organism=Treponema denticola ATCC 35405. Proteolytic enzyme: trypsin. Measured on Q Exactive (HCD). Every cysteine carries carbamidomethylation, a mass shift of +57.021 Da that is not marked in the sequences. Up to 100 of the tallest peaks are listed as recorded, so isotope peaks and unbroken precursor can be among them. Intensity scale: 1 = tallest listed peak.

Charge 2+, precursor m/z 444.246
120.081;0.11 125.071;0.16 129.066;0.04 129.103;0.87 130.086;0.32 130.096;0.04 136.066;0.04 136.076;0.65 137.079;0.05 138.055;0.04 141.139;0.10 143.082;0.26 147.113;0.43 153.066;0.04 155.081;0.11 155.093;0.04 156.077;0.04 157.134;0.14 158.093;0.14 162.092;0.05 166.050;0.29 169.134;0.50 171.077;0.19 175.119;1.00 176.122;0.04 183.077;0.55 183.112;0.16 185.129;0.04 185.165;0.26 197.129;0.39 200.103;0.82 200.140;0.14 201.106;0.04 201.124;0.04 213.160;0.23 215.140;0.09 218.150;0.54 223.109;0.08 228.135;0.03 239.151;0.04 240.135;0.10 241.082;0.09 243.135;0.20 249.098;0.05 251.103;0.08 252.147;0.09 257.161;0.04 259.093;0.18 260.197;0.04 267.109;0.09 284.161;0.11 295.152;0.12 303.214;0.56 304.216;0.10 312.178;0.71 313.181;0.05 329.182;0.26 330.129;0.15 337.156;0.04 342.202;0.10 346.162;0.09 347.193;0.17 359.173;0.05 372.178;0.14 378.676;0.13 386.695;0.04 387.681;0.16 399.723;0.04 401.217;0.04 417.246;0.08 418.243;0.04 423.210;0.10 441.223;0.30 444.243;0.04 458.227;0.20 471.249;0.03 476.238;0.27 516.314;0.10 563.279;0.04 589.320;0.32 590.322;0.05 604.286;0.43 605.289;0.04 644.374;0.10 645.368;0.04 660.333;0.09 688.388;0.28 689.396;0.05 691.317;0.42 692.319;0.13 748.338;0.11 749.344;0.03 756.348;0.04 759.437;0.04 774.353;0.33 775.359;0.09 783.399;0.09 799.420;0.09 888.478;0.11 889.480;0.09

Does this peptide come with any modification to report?
No, none.

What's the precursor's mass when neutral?
Applying (m/z − 1.00728) × 2 yields 886.477 Da.

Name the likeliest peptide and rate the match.
AQVIEEAK - 99%

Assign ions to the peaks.
147.113 -> y1 | 218.150 -> y2 | 347.193 -> y3 | 476.238 -> y4 | 589.320 -> y5 | 688.388 -> y6 | 200.103 -> b2 | 129.103 -> y1-H2O | 130.086 -> y1-NH3 | 200.140 -> y2-H2O | 201.124 -> y2-NH3 | 329.182 -> y3-H2O | 458.227 -> y4-H2O | 799.420 -> y7-NH3 | 399.723 -> y7-H2O^2+ | 183.077 -> b2-NH3 | 444.243 -> prec^2+ | 330.129 -> int. EEA | 342.202 -> int. VIE | 372.178 -> int. IEE | 471.249 -> int. VIEE | 201.106 -> b2 13C | 590.322 -> y5 13C | 689.396 -> y6 13C

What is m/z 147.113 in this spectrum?
Ion: y1. m/z: 147.113. Corresponds to the last residue (K), charge 1+.

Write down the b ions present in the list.
b2.

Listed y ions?
y1, y2, y3, y4, y5 and y6.